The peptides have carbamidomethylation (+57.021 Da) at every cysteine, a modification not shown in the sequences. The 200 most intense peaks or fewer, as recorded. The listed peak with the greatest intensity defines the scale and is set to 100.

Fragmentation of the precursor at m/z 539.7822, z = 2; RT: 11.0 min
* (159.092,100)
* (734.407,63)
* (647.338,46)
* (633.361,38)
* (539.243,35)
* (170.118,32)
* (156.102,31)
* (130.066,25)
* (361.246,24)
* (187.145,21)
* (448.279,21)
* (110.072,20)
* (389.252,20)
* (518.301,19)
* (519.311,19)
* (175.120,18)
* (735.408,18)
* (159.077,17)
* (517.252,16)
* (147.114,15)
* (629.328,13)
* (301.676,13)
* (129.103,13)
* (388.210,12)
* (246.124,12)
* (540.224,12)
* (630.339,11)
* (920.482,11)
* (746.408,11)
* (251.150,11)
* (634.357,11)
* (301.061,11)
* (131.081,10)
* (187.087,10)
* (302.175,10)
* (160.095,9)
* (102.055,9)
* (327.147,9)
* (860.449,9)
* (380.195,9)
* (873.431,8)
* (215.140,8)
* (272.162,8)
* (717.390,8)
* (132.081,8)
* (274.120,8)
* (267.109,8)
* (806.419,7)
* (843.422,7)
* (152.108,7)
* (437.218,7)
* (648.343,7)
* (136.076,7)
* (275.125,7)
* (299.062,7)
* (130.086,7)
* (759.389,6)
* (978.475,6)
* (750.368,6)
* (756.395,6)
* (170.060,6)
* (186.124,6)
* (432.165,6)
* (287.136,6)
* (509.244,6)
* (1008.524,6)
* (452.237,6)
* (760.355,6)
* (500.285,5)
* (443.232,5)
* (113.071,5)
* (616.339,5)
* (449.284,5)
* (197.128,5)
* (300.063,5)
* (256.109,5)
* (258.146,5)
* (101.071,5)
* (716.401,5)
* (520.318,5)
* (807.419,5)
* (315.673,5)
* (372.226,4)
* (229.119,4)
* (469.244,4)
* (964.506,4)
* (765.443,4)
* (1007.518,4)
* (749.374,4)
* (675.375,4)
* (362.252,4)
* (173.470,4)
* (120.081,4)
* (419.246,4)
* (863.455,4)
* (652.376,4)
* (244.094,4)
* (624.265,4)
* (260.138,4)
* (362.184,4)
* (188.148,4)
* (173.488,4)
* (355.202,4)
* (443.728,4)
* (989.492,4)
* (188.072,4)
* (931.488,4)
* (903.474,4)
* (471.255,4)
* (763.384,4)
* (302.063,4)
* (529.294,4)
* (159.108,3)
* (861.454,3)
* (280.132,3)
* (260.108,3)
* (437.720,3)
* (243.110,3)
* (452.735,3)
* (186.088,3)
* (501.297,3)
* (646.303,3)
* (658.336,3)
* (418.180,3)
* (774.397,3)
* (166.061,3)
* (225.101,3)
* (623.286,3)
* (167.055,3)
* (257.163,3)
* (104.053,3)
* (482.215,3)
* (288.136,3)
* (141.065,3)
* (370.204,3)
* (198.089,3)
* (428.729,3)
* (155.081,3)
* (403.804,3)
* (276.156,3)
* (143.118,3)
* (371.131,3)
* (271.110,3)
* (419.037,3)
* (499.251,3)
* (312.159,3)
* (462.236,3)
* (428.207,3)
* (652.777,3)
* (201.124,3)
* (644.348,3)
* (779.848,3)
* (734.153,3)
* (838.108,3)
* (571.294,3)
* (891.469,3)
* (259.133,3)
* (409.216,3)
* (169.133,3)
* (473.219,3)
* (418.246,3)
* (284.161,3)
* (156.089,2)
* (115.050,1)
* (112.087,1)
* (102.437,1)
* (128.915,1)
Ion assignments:
147.114	y1
361.246	y2
448.279	y3
519.311	y4
633.361	y5
734.407	y6
920.482	y7
1007.518	y8
159.077	b2
129.103	y1-H2O
130.086	y1-NH3
616.339	y5-NH3
716.401	y6-H2O
452.237	y7-NH3++
141.065	b2-H2O
327.147	b3-H2O
131.081	a2
287.136	internal TNA
473.219	internal WTNA
159.092	imm W
160.095	imm W M+1
362.252	y2 M+1
449.284	y3 M+1
452.735	y7-NH3++ M+1
520.318	y4 M+1
735.408	y6 M+1
Best candidate: ASWTNASK[+86.0368]K 0.90
Modifications: hydroxyisobutyrylation on K8 | Chemical formula: C47H75N13O16 | Monoisotopic mass: 1077.5455 Da | Mass error: +4.1 ppm | Intensity explained: 31% | Precursor neutral mass: 1077.550 Da | Order not shown by the fragments: none

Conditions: The sample was prepared from Mus musculus. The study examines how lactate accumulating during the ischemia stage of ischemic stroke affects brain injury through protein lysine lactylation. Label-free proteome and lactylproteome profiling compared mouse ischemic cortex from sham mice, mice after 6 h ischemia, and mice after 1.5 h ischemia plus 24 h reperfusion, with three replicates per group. The peptides result from digestion with trypsin. MS/MS on Q Exactive Plus, fragmentation by HCD.